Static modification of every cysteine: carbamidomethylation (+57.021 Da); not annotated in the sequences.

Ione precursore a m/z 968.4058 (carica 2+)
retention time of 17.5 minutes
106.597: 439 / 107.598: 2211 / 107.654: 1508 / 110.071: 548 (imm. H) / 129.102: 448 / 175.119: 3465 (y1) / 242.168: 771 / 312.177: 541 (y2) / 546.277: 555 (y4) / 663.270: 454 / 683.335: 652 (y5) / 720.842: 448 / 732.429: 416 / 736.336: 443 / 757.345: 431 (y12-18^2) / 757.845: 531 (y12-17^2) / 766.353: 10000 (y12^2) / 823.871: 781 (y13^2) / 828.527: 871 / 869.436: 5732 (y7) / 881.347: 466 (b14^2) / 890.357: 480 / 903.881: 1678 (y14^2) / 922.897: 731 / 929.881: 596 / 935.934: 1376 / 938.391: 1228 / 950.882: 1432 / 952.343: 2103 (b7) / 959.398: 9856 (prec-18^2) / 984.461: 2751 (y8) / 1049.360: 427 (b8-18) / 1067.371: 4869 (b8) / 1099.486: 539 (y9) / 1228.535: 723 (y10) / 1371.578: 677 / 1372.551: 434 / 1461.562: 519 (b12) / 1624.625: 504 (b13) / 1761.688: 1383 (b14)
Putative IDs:
1. ECDFREDDSVHAYHR	99%
Chemical formula: C80H114N26O29S; Calculated mass: 1934.7966 Da; Precursor mass error: +0.2 ppm; Intensity explained: 77%; From protein: Endonuclease G, mitochondrial (ENDOG, Q14249); Protein's organism: Homo sapiens; Residues the ladder does not order: F4-R5, S9-V10

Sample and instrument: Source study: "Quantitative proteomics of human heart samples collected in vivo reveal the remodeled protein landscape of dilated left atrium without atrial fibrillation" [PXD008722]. Material from Homo sapiens was analysed. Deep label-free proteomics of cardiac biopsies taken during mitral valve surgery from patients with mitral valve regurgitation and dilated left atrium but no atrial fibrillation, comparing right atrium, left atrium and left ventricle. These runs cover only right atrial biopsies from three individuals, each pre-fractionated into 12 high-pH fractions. Experimental condition: material: right atrium biopsy; clinical group: mitral valve regurgitation; fraction: 10. The protease used was trypsin. MS instrument: Q Exactive | fragmentation: HCD.